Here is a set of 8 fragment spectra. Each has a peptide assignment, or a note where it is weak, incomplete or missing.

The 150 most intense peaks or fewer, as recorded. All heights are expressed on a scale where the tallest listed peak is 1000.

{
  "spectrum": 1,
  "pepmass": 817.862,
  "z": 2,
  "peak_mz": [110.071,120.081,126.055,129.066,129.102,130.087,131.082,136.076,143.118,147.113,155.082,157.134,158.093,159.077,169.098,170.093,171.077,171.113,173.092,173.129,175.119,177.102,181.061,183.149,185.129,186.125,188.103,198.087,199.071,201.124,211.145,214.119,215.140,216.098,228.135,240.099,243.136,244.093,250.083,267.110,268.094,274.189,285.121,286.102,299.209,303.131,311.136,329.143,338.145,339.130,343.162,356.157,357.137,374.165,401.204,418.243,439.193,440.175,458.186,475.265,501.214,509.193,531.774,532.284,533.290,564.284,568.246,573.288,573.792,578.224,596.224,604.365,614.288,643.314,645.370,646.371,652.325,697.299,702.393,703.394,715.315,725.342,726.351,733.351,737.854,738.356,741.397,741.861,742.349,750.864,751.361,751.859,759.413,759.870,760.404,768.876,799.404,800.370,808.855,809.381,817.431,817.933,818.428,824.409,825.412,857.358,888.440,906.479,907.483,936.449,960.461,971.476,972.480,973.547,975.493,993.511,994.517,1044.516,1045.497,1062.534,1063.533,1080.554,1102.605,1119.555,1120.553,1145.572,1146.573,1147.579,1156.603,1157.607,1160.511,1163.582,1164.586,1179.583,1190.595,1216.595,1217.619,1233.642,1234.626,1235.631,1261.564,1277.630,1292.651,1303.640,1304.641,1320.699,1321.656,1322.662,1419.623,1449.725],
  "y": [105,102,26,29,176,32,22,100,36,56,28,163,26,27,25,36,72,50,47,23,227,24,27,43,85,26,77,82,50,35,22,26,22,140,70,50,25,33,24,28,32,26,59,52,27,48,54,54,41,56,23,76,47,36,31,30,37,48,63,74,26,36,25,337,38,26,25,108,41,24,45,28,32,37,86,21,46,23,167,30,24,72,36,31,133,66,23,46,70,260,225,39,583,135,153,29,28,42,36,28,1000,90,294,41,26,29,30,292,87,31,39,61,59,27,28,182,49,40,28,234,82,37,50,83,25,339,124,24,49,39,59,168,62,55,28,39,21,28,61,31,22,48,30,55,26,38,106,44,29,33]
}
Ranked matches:
1. QSSATS[Phospho]SFGGLGGGSVR, probable
2. QSSATSS[Phospho]FGGLGGGSVR, outside chance
Localization is not certain.
Modifications: phosphorylation on S6
Calculated mass: 1633.7097 Da
Protein: Keratin, type I cytoskeletal 19 (KRT19, P08727)
Protein positions: 8-24
Measured neutral mass: 1633.709 Da
Interpreted peaks (best match): {"175.119": "y1", "274.189": "y2", "418.243": "y4", "475.265": "y5", "532.284": "y6", "645.370": "y7", "702.393": "y8", "759.413": "y9", "906.479": "y10", "993.511": "y11", "1160.511": "y12", "1261.564": "y13", "1419.623": "y15", "216.098": "b2", "303.131": "b3", "374.165": "b4", "158.093": "y1-NH3", "741.397": "y9-H2O", "975.493": "y11-H2O", "1062.534": "y12-H3PO4", "531.774": "y12-H3PO4²⁺", "1163.582": "y13-H3PO4", "1234.626": "y14-H3PO4", "1321.656": "y15-H3PO4", "198.087": "b2-H2O", "199.071": "b2-NH3", "285.121": "b3-H2O", "286.102": "b3-NH3", "356.157": "b4-H2O", "357.137": "b4-NH3", "458.186": "b5-NH3", "188.103": "a2", "768.876": "p-H3PO4²⁺", "808.855": "p-H2O²⁺", "131.082": "int. SA-CO", "143.118": "int. GL-CO", "155.082": "int. AT-H2O", "159.077": "int. SA", "171.113": "int. GL", "173.092": "int. AT", "228.135": "int. GGL", "120.081": "F immonium", "533.290": "y6 isotope", "646.371": "y7 isotope", "703.394": "y8 isotope", "907.483": "y10 isotope", "994.517": "y11 isotope", "1063.533": "y12-H3PO4 isotope", "1164.586": "y13-H3PO4 isotope", "1235.631": "y14-H3PO4 isotope", "1322.662": "y15-H3PO4 isotope"}

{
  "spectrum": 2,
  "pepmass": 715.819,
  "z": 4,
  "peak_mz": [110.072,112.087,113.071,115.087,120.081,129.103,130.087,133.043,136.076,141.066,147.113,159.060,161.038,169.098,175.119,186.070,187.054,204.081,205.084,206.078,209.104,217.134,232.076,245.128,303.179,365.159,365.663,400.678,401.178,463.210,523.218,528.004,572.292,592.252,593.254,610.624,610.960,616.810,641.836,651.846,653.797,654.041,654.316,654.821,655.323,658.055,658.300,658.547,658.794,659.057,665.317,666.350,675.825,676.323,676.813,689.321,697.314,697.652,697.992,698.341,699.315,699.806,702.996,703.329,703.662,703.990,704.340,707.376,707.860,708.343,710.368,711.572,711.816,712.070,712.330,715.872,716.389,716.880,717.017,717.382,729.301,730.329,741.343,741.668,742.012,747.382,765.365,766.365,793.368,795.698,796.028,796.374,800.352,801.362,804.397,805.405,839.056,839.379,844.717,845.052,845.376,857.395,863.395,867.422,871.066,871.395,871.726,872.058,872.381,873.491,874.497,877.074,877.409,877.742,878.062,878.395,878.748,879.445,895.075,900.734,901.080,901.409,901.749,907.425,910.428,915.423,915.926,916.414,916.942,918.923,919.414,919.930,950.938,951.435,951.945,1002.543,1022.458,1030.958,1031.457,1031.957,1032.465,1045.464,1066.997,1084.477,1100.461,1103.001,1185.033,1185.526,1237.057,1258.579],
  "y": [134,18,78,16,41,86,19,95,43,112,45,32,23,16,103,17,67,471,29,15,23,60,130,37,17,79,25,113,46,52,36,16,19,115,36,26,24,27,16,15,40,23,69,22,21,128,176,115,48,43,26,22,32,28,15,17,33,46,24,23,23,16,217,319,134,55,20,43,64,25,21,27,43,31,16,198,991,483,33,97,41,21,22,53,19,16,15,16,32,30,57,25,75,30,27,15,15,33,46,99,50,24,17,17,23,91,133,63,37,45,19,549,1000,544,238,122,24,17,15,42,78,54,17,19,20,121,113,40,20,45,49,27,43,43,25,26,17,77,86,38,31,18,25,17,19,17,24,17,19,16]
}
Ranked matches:
1. C[Carbamidomethyl]APFYNN[Deamidated]RPWRPAEGQDAHEC[Carbamidomethyl]QR, uncertain
2. C[Carbamidomethyl]APFYN[Deamidated]NRPWRPAEGQDAHEC[Carbamidomethyl]QR, outside chance
3. C[Carbamidomethyl]APFYNNRPWRPAEGQ[Deamidated]DAHEC[Carbamidomethyl]QR, outside chance
Localization is not certain.
Protein: Laminin subunit beta-3 (LAMB3, Q13751)
Protein positions: 293-315
Measured neutral mass: 2859.247 Da
Interpreted peaks (best match): {"175.119": "y1", "303.179": "y2", "463.210": "y3", "592.252": "y4", "729.301": "y5", "365.159": "y5²⁺", "800.352": "y6", "400.678": "y6²⁺", "1100.461": "y9", "918.923": "y15²⁺", "703.329": "y17³⁺", "741.343": "y18³⁺", "795.698": "y19³⁺", "844.717": "y20³⁺", "877.074": "y21³⁺", "658.055": "y21⁴⁺", "900.734": "y22³⁺", "232.076": "b2", "1030.958": "b17²⁺", "1045.464": "y17-H2O²⁺", "1103.001": "y18-NH3²⁺", "872.381": "b14-NH3²⁺", "1022.458": "b17-NH3²⁺", "133.043": "a1", "204.081": "a2", "711.572": "p-NH3⁴⁺", "793.368": "int. PFYNN[Deamidated]R", "110.072": "H immonium", "112.087": "R-NH3 immonium", "120.081": "F immonium", "136.076": "Y immonium", "205.084": "a2 isotope", "365.663": "y5²⁺ isotope", "401.178": "y6²⁺ isotope", "593.254": "y4 isotope", "658.300": "y21⁴⁺ isotope", "658.547": "y21⁴⁺ 2nd isotope", "658.794": "y21⁴⁺ 3rd isotope", "703.662": "y17³⁺ isotope", "703.990": "y17³⁺ 2nd isotope", "711.816": "p-NH3⁴⁺ isotope", "712.070": "p-NH3⁴⁺ 2nd isotope", "796.028": "y19³⁺ isotope", "801.362": "y6 isotope", "845.052": "y20³⁺ isotope", "877.409": "y21³⁺ isotope", "877.742": "y21³⁺ 2nd isotope", "1031.457": "b17²⁺ isotope", "1031.957": "b17²⁺ 2nd isotope", "1032.465": "b17²⁺ 3rd isotope"}

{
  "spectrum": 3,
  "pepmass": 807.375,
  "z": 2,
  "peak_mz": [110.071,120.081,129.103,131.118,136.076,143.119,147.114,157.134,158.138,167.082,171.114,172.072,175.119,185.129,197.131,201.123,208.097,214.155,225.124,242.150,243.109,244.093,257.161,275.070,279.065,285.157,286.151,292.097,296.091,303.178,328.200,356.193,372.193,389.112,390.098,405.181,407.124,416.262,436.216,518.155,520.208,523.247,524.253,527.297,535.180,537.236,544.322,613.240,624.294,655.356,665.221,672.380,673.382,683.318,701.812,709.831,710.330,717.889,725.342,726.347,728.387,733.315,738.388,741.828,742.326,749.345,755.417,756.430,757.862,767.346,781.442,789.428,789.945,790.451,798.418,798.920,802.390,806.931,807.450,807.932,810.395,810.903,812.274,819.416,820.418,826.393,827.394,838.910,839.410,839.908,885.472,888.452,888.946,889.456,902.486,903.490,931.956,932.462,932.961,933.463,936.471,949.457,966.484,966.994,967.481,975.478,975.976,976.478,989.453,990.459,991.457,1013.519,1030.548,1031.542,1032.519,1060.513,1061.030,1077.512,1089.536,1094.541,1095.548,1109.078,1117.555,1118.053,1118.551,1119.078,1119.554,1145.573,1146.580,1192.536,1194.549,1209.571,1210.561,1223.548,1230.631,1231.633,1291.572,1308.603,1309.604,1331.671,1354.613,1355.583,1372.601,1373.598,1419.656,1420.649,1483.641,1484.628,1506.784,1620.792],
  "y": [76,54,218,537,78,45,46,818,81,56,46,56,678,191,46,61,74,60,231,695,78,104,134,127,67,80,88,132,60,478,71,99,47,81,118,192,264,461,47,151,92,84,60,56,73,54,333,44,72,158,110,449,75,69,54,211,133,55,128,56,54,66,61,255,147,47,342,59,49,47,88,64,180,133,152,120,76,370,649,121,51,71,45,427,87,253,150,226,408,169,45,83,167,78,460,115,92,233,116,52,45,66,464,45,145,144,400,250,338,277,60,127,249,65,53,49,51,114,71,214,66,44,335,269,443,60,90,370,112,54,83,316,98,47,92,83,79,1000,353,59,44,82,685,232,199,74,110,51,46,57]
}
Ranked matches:
1. IQM[Dioxidation]DQFM[Oxidation]QQLQR, probable
Modifications: dioxidation on M3 and oxidation on M7
Calculated mass: 1612.7338 Da
Protein: Laminin subunit gamma-2 (LAMC2, Q13753)
Protein positions: 618-629
Measured neutral mass: 1612.735 Da
Interpreted peaks: {"175.119": "y1", "303.178": "y2", "416.262": "y3", "544.322": "y4", "672.380": "y5", "819.416": "y6", "966.484": "y7", "1094.541": "y8", "1209.571": "y9", "1372.601": "y10", "242.150": "b2", "405.181": "b3", "520.208": "b4", "286.151": "y2-NH3", "527.297": "y4-NH3", "655.356": "y5-NH3", "755.417": "y6-CH4SO", "802.390": "y6-NH3", "902.486": "y7-CH4SO", "949.457": "y7-NH3", "1030.548": "y8-CH4SO", "1077.512": "y8-NH3", "1145.573": "y9-CH4SO", "1192.536": "y9-NH3", "1308.603": "y10-CH4SO", "1355.583": "y10-NH3", "1483.641": "y11-NH3", "741.828": "y11-H2O²⁺", "225.124": "b2-NH3", "214.155": "a2", "407.124": "int. QM[Dioxidation]D", "535.180": "int. QM[Dioxidation]DQ", "120.081": "F immonium", "673.382": "y5 isotope", "742.326": "y11-H2O²⁺ isotope", "820.418": "y6 isotope", "903.490": "y7-CH4SO isotope", "967.481": "y7 isotope", "1031.542": "y8-CH4SO isotope", "1095.548": "y8 isotope", "1146.580": "y9-CH4SO isotope", "1309.604": "y10-CH4SO isotope", "1373.598": "y10 isotope"}

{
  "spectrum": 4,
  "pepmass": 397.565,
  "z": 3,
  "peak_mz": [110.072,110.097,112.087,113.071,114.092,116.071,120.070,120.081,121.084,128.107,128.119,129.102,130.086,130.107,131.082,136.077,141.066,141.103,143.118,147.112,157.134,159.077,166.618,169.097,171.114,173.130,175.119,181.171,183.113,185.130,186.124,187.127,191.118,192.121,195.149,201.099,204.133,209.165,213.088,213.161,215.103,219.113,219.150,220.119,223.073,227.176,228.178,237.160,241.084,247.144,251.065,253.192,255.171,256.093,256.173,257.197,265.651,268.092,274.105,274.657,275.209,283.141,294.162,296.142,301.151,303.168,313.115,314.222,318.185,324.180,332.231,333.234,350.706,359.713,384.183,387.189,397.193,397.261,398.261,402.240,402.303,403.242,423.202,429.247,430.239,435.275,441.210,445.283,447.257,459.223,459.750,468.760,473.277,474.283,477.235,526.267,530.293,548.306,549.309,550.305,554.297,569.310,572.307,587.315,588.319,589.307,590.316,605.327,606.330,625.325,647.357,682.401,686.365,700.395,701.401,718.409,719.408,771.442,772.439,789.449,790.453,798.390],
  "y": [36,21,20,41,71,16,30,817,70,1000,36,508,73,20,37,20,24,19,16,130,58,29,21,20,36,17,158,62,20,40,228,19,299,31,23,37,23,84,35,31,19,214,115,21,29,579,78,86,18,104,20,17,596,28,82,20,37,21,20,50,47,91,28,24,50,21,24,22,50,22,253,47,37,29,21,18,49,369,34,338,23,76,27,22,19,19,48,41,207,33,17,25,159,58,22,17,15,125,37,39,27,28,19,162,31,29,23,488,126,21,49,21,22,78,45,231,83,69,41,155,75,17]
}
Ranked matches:
1. [Acetyl]-LVFALGTDGKK, probable
Modifications: acetylation on the N-terminus
Calculated mass: 1189.6707 Da
Protein: Laminin subunit alpha-3 (LAMA3, Q16787)
Protein positions: 3044-3054
Measured neutral mass: 1189.673 Da
Interpreted peaks: {"147.112": "y1", "275.209": "y2", "332.231": "y3", "166.618": "y3²⁺", "447.257": "y4", "548.306": "y5", "274.657": "y5²⁺", "605.327": "y6", "303.168": "y6²⁺", "718.409": "y7", "359.713": "y7²⁺", "789.449": "y8", "468.760": "y9²⁺", "255.171": "b2", "402.240": "b3", "473.277": "b4", "129.102": "y1-H2O", "130.086": "y1-NH3", "257.197": "y2-H2O", "314.222": "y3-H2O", "429.247": "y4-H2O", "530.293": "y5-H2O", "265.651": "y5-H2O²⁺", "587.315": "y6-H2O", "294.162": "y6-H2O²⁺", "700.395": "y7-H2O", "350.706": "y7-H2O²⁺", "771.442": "y8-H2O", "237.160": "b2-H2O", "128.107": "a1", "227.176": "a2", "445.283": "a4", "131.082": "int. GT-CO", "141.066": "int. GT-H2O", "143.118": "int. LG-CO", "157.134": "int. AL-CO", "159.077": "int. GT", "171.114": "int. LG", "185.130": "int. AL", "186.124": "int. GK", "191.118": "int. FA-CO", "219.113": "int. FA", "219.150": "int. VF-CO", "247.144": "int. VF", "256.093": "int. GTD-H2O", "274.105": "int. GTD", "301.151": "int. DGK", "318.185": "int. VFA", "387.189": "int. LGTD", "120.081": "F immonium", "121.084": "F immonium isotope", "130.107": "y1-H2O isotope", "187.127": "int. GK isotope", "192.121": "int. FA-CO isotope", "220.119": "int. FA isotope", "228.178": "a2 isotope", "256.173": "b2 isotope", "333.234": "y3 isotope", "403.242": "b3 isotope", "474.283": "b4 isotope", "549.309": "y5 isotope", "588.319": "y6-H2O isotope", "606.330": "y6 isotope", "701.401": "y7-H2O isotope", "719.408": "y7 isotope", "772.439": "y8-H2O isotope", "790.453": "y8 isotope"}

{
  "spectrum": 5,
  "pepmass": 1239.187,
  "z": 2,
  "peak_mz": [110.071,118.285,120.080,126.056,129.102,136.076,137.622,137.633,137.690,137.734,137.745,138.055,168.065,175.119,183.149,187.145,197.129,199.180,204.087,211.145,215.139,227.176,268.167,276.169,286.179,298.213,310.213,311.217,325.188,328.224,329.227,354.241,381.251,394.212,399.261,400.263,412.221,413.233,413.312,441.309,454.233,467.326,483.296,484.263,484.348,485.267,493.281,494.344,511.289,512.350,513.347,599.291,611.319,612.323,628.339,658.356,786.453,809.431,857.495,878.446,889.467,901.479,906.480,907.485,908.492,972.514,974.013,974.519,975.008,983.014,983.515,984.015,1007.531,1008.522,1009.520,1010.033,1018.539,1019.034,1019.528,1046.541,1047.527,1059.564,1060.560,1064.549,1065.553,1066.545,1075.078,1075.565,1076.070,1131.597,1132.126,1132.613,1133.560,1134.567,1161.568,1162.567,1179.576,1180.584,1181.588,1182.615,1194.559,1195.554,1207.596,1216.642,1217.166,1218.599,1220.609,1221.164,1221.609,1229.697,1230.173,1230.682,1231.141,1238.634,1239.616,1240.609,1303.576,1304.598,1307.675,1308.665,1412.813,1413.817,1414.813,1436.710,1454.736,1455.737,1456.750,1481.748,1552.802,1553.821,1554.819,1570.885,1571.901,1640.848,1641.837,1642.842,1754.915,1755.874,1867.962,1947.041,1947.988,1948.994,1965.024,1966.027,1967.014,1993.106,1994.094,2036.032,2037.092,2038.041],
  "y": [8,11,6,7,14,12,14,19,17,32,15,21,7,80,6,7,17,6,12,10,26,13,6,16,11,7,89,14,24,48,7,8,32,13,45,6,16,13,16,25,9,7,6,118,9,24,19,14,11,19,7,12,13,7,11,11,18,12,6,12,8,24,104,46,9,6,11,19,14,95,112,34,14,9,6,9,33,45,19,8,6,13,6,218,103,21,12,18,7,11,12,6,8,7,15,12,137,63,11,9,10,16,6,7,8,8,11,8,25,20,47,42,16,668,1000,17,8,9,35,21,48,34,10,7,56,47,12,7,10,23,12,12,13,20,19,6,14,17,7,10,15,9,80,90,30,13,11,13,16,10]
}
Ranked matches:
1. LTLLAPLNSVFKDGTPPIDAHTR isolated at M+1, secure
Modifications: none
Calculated mass: 2475.3486 Da
Protein: Transforming growth factor-beta-induced protein ig-h3 (TGFBI, Q15582)
Protein positions: 410-432
Measured neutral mass: 2476.359 Da (M+1 peak)
Interpreted peaks: {"175.119": "y1", "276.169": "y2", "484.263": "y4", "599.291": "y5", "809.431": "y7", "906.480": "y8", "1007.531": "y9", "1064.549": "y10", "1179.576": "y11", "1307.675": "y12", "1454.736": "y13", "1553.821": "y14", "1640.848": "y15", "1867.962": "y17", "1965.024": "y18", "983.014": "y18²⁺", "1018.539": "y19²⁺", "1075.078": "y20²⁺", "215.139": "b2", "328.224": "b3", "441.309": "b4", "512.350": "b5", "1412.813": "b13", "1570.885": "b15", "1993.106": "b19", "1046.541": "y10-H2O", "1047.527": "y10-NH3", "1161.568": "y11-H2O", "1947.988": "y18-NH3", "974.013": "y18-H2O²⁺", "1010.033": "y19-NH3²⁺", "197.129": "b2-H2O", "310.213": "b3-H2O", "187.145": "a2", "413.312": "a4", "484.348": "a5", "1230.173": "p-NH3²⁺", "183.149": "int. PL-CO", "199.180": "int. LL-CO", "211.145": "int. PL", "227.176": "int. LL", "298.213": "int. LLA", "325.188": "int. PLN", "399.261": "int. TLLA", "412.221": "int. PLNS", "511.289": "int. PLNSV", "658.356": "int. PLNSVF", "110.071": "H immonium", "120.080": "F immonium", "311.217": "b3-H2O isotope", "329.227": "b3 isotope", "400.263": "int. TLLA isotope", "485.267": "y4 isotope", "907.485": "y8 isotope", "908.492": "y8 2nd isotope", "974.519": "y18-H2O²⁺ isotope", "983.515": "y18²⁺ isotope", "984.015": "y18²⁺ 2nd isotope", "1019.034": "y19²⁺ isotope", "1019.528": "y19²⁺ 2nd isotope", "1065.553": "y10 isotope", "1162.567": "y11-H2O isotope", "1180.584": "y11 isotope", "1181.588": "y11 2nd isotope", "1230.682": "p-NH3²⁺ isotope", "1413.817": "b13 isotope", "1414.813": "b13 2nd isotope", "1455.737": "y13 isotope", "1456.750": "y13 2nd isotope", "1554.819": "y14 isotope", "1571.901": "b15 isotope", "1641.837": "y15 isotope", "1642.842": "y15 2nd isotope", "1948.994": "y18-NH3 isotope", "1966.027": "y18 isotope", "1994.094": "b19 isotope"}

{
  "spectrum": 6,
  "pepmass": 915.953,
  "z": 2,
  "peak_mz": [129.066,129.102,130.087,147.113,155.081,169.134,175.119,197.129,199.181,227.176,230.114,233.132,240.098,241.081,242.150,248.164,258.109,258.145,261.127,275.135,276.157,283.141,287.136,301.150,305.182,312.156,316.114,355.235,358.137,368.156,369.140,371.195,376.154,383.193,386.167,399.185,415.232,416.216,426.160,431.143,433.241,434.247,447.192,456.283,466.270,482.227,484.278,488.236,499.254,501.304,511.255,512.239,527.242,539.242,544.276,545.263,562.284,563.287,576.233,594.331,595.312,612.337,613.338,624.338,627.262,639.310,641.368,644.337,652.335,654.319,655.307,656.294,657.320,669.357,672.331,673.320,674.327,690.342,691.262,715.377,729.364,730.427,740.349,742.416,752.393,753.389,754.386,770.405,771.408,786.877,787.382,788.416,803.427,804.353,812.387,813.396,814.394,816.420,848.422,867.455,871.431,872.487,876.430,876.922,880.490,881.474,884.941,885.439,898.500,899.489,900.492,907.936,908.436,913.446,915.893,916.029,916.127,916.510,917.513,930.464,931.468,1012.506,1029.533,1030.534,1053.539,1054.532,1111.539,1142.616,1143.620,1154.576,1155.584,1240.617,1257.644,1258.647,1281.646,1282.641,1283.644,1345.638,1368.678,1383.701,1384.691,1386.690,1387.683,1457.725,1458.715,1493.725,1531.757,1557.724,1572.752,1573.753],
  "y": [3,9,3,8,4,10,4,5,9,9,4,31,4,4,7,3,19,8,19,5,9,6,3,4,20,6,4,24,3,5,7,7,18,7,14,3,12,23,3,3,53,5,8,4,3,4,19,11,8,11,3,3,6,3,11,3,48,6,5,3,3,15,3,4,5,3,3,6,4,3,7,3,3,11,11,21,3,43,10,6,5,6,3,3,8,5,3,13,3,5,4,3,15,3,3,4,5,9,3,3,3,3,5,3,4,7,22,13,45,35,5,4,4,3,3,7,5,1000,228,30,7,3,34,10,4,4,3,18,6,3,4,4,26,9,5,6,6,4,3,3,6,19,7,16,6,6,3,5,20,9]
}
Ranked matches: unassigned
Measured neutral mass: 1829.891 Da

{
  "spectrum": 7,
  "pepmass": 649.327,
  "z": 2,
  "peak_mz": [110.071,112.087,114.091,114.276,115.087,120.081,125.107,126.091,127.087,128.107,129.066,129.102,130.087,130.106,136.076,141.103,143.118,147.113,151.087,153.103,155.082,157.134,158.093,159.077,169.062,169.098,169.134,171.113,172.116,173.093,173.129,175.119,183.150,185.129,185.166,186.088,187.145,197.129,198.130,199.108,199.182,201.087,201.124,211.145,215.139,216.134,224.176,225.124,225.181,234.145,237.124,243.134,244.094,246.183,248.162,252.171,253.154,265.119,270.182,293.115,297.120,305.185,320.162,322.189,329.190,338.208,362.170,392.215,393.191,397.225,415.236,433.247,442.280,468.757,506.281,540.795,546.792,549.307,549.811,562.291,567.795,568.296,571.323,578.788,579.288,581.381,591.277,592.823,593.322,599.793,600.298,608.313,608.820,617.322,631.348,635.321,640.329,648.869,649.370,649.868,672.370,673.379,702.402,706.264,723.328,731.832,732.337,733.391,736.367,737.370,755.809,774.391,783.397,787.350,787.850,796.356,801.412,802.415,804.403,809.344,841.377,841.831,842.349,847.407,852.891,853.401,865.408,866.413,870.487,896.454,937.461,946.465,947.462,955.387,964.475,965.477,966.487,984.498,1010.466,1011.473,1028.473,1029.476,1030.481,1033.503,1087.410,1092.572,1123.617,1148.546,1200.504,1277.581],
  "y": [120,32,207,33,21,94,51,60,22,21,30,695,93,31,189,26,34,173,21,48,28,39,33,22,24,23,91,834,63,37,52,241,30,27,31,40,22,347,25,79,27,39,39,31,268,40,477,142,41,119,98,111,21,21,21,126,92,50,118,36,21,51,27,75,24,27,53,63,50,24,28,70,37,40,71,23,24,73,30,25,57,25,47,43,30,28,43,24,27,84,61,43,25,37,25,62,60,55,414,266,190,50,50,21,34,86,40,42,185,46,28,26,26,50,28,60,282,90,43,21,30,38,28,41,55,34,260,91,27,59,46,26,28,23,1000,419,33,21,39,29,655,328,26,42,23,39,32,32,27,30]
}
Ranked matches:
1. [Acetyl]-VKYETELAM[Oxidation]R, favoured
Measured neutral mass: 1296.639 Da
Interpreted peaks: {"175.119": "y1", "393.191": "y3", "506.281": "y4", "635.321": "y5", "736.367": "y6", "865.408": "y7", "1028.473": "y8", "578.788": "y9²⁺", "270.182": "b2", "433.247": "b3", "562.291": "b4", "158.093": "y1-NH3", "442.280": "y4-CH4SO", "571.323": "y5-CH4SO", "672.370": "y6-CH4SO", "801.412": "y7-CH4SO", "847.407": "y7-H2O", "964.475": "y8-CH4SO", "1010.466": "y8-H2O", "1092.572": "y9-CH4SO", "546.792": "y9-CH4SO²⁺", "252.171": "b2-H2O", "253.154": "b2-NH3", "415.236": "b3-H2O", "114.091": "a1", "112.087": "R-NH3 immonium", "136.076": "Y immonium", "579.288": "y9²⁺ isotope", "673.379": "y6-CH4SO isotope", "737.370": "y6 isotope", "802.415": "y7-CH4SO isotope", "866.413": "y7 isotope", "965.477": "y8-CH4SO isotope", "966.487": "y8-CH4SO 2nd isotope", "1011.473": "y8-H2O isotope", "1029.476": "y8 isotope", "1030.481": "y8 2nd isotope"}

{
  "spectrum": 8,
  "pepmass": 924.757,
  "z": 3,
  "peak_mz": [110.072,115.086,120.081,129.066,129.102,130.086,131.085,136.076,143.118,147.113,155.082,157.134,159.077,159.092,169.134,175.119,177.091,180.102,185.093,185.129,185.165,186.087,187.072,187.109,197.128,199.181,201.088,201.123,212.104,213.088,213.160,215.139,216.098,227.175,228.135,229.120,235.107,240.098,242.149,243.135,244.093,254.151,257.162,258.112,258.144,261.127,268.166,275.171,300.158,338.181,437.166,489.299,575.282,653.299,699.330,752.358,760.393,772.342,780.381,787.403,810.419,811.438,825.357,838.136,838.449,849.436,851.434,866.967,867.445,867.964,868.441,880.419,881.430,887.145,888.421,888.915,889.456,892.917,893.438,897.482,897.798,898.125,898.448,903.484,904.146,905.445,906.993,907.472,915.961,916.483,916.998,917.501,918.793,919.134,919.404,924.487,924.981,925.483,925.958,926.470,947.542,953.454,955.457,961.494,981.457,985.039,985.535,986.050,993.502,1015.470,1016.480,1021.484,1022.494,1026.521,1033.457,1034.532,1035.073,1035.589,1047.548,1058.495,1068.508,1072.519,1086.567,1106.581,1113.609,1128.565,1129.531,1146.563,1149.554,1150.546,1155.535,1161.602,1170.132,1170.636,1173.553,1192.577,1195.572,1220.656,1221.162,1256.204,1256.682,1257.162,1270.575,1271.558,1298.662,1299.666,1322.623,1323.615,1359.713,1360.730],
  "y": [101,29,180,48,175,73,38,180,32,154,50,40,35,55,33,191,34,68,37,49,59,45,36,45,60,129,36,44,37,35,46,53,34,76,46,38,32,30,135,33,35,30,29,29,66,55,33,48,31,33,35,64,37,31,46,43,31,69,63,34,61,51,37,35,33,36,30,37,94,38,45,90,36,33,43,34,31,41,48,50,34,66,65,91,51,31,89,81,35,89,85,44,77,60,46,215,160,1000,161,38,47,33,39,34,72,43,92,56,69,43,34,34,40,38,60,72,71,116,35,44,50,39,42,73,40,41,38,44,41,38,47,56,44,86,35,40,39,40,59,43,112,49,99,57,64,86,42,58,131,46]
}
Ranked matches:
1. LLEDGEDFNLGDALDSSNSM[Dioxidation]QTIQK, probable
Modifications: dioxidation on M20
Calculated mass: 2771.2443 Da
Protein: Keratin, type I cytoskeletal 18 (KRT18, P05783)
Protein positions: 383-407
Measured neutral mass: 2771.249 Da
Interpreted peaks: {"147.113": "y1", "275.171": "y2", "489.299": "y4", "780.381": "y6", "981.457": "y8", "1068.508": "y9", "1155.535": "y10", "1270.575": "y11", "1058.495": "y19²⁺", "227.175": "b2", "772.342": "b7", "919.404": "b8", "1033.457": "b9", "129.102": "y1-H2O", "130.086": "y1-NH3", "257.162": "y2-H2O", "258.144": "y2-NH3", "199.181": "a2", "244.093": "int. GDA", "300.158": "int. DAL", "120.081": "F immonium"}

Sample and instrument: Sample from Homo sapiens. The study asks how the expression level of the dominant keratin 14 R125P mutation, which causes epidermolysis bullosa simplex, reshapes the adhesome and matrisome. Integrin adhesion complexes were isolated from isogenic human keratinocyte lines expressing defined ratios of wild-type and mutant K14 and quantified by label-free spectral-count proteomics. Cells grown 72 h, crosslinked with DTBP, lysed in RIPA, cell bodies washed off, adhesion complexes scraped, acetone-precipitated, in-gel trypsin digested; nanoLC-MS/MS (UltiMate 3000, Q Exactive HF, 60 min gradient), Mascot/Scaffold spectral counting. Digestion protease: trypsin. Spectra from Q Exactive HF.